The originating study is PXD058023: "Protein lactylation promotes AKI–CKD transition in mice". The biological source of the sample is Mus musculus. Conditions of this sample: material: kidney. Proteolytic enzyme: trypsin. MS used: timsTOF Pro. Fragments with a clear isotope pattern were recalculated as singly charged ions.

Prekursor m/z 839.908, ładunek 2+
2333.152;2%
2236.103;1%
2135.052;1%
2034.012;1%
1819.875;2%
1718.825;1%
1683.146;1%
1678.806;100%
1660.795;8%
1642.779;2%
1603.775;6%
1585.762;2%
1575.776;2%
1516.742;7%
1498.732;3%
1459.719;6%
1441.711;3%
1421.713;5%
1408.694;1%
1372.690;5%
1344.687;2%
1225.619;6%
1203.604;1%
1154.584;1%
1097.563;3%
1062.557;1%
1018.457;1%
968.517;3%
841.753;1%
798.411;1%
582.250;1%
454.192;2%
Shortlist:
* YPSLSLHGIEGAFSGSG - 0.99
Formula: C75H111N19O25; Matched intensity: 84%; Backbone bonds with an ion: 10 of 16; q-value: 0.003; Protein's organism: Mus musculus; Order taken from the database: Y1-L6, G8-I9
What each peak is: 454.19 [y5], 582.25 [y7], 798.41 [b7], 968.52 [b9], 1018.46 [y11], 1097.56 [b10], 1154.58 [b11], 1225.62 [b12], 1344.69 [a13], 1372.69 [b13], 1441.71 [b14-H2O], 1459.72 [b14], 1498.73 [b15-H2O], 1516.74 [b15], 1575.78 [a16], 1585.76 [b16-H2O], 1603.78 [b16], 1678.81 [precursor]